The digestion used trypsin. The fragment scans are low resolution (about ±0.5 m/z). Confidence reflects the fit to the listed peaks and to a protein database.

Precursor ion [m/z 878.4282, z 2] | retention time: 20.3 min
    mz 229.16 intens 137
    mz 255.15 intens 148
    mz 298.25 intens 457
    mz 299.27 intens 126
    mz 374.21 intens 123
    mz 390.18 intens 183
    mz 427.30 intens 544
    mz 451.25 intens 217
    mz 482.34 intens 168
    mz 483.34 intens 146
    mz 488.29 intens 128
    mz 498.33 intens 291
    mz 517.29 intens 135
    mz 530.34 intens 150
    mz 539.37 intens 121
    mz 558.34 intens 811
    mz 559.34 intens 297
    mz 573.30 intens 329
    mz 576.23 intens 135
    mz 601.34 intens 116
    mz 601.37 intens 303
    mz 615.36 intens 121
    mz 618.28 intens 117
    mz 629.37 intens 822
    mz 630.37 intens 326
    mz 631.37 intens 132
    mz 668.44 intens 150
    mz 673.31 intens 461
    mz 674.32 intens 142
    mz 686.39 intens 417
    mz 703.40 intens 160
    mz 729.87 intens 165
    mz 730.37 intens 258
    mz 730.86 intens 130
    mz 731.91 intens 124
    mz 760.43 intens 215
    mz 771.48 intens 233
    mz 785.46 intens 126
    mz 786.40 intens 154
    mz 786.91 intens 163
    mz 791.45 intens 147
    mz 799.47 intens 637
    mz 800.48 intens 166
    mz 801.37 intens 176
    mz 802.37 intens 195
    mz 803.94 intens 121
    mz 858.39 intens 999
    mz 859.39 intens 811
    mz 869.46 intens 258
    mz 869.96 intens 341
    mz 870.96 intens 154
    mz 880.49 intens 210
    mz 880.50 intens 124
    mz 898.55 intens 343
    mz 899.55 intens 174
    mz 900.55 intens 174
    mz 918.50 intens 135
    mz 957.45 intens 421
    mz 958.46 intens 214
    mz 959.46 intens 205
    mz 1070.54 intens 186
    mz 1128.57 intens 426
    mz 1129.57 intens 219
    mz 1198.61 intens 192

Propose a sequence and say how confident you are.
- ALLEMAGLVGQHQGGGSM (0.99)

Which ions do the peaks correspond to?
858.39 y(9) | 629.37 b(6) | 558.34 b(5) | 799.47 b(8) | 427.30 b(4) | 673.31 y(7) | 298.25 b(3) | 957.45 y(10) | 686.39 b(7) | 898.55 b(9) | 630.37 b(6) M+1 | 601.37 a(6) | 559.34 b(5) M+1 | 869.46 precursor-H2O++ | 771.48 a(8) | 958.46 y(10) M+1 | 880.49 b(9)-H2O | 1198.61 y(13) | 1070.54 y(11) | 390.18 y(5)-H2O | 801.37 y(8) | 899.55 b(9) M+1 | 800.48 b(8) M+1 | 729.87 y(15)++ | 786.40 y(16)++ | 668.44 b(7)-H2O | 530.34 a(5) | 674.32 y(7) M+1

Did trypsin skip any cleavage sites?
No missed sites.

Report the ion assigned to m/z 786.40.
m/z 786.40 is identified as y(16)++, representing the last 16 residues (LEMAGLVGQHQGGGSM), charge 2+.

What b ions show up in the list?
b3, b4, b5, b6, b7, b8 and b9.